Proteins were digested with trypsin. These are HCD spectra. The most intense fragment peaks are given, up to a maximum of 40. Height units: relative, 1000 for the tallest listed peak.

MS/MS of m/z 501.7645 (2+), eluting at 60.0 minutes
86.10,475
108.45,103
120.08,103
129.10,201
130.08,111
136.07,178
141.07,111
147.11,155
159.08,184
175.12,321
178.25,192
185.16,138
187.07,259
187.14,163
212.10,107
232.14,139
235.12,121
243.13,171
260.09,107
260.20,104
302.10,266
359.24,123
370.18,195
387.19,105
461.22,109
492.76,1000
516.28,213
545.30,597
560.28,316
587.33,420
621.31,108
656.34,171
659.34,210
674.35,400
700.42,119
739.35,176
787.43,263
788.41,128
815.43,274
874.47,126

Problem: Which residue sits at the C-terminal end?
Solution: R, arginine.

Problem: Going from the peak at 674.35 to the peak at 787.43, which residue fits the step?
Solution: A gap of 113.08 fits leucine or isoleucine (L/I), residue mass 113.08.

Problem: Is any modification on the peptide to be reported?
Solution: No, there is none to report.

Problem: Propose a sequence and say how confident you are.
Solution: QSLEGEAIR - firm, 99%

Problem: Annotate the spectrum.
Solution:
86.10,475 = imm. L/I
108.45,103 = ?
120.08,103 = ?
129.10,201 = ?
130.08,111 = ?
136.07,178 = ?
141.07,111 = ?
147.11,155 = ?
159.08,184 = ?
175.12,321 = y_1
178.25,192 = ?
185.16,138 = ?
187.07,259 = ?
187.14,163 = ?
212.10,107 = ?
232.14,139 = ?
235.12,121 = ?
243.13,171 = ?
260.09,107 = ?
260.20,104 = ?
302.10,266 = ?
359.24,123 = y_3
370.18,195 = ?
387.19,105 = ?
461.22,109 = ?
492.76,1000 = precursor-H2O++
516.28,213 = ?
545.30,597 = y_5
560.28,316 = ?
587.33,420 = ?
621.31,108 = ?
656.34,171 = y_6-H2O
659.34,210 = ?
674.35,400 = y_6
700.42,119 = ?
739.35,176 = ?
787.43,263 = y_7
788.41,128 = ?
815.43,274 = ?
874.47,126 = y_8

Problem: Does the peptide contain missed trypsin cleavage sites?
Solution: It has none.